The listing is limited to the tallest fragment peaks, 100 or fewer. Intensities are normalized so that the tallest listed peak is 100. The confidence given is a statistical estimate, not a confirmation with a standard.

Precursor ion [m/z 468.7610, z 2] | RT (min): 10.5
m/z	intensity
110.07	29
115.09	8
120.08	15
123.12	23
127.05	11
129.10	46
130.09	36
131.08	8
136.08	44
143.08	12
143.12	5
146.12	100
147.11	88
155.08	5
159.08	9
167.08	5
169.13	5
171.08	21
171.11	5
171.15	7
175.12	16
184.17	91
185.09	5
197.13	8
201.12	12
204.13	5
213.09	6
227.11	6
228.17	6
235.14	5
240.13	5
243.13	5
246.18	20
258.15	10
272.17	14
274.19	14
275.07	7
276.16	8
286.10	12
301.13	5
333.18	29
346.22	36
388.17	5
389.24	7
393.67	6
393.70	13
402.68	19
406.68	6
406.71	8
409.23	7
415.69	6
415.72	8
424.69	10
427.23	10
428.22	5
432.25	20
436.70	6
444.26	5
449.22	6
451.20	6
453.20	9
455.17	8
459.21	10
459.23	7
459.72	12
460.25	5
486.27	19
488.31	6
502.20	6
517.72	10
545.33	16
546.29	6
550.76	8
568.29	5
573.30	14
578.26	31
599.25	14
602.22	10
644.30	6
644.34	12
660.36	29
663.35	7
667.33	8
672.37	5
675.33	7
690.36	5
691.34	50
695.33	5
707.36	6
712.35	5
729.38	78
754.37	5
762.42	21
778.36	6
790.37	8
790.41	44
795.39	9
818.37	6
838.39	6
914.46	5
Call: RYEEIVK 60%
Neutral mass: 935.507 Da
Peak labels:
147.11: y1+
246.18: y2+
488.31: y4+
449.22: b3+
578.26: b4+
691.34: b5+
790.41: b6+
129.10: y1-H2O+
130.09: y1-NH3+
228.17: y2-H2O+
663.35: a5+
762.42: a6+
460.25: parent-NH3++
136.08: immonium Y

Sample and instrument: Origin (species): Homo sapiens. Recorded for this sample: material: PBMC-derived macrophages; treatment: untreated; time: 48 h; medium: RPMI-1640 with 5% human serum and M-CSF. The peptides come from proteins digested with trypsin. Peptides were fragmented with HCD and the spectra were recorded on Orbitrap Exploris 480.